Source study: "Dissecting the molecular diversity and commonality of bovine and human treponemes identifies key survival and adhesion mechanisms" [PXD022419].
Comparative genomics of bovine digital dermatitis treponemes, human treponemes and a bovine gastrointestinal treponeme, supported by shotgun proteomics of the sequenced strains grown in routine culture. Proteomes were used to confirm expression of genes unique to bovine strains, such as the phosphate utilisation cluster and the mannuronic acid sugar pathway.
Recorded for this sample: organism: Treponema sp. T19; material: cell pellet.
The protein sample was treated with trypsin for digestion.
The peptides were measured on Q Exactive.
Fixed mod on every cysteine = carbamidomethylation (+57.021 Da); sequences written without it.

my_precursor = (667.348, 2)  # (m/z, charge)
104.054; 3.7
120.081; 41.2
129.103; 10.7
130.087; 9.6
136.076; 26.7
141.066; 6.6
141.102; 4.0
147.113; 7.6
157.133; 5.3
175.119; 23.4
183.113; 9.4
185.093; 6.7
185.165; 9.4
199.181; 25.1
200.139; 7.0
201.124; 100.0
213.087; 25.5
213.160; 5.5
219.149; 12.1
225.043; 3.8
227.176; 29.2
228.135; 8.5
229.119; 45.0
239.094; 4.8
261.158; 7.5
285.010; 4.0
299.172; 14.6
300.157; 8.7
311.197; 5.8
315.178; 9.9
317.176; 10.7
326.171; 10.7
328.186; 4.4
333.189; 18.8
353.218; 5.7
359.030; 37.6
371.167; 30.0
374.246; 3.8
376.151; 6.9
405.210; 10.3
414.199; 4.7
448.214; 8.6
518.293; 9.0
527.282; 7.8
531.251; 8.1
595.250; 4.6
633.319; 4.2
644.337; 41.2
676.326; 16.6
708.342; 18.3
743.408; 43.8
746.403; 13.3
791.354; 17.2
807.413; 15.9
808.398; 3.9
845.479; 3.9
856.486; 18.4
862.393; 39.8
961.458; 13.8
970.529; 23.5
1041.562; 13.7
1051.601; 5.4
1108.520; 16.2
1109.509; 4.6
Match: DIANLVLM(+15.99)DSAR - 0.99
Cleavages seen: 9 of 11
Peak identities: 104.054 = M immonium | 175.119 = y(1)+ | 201.124 = a(2)+ | 229.119 = b(2)+ | 299.172 = IAN internal | 300.157 = b(3)+ | 315.178 = y(3)-H2O+ | 333.189 = y(3)+ | 414.199 = b(4)+ | 448.214 = y(4)+ | 527.282 = b(5)+ | 531.251 = y(5)-CH4SO+ | 595.250 = y(5)+ | 644.337 = y(6)-CH4SO+ | 708.342 = y(6)+ | 743.408 = y(7)-CH4SO+ | 807.413 = y(7)+ | 856.486 = y(8)-CH4SO+ | 970.529 = y(9)-CH4SO+
Looks chimeric with: LLFVADEEVGSR, charge 2, m/z 667.85; its peaks: 227.176 = b(2)+ | 374.246 = b(3)+ | 676.326 = y(6)+ | 791.354 = y(7)+ | 862.393 = y(8)+ | 961.458 = y(9)+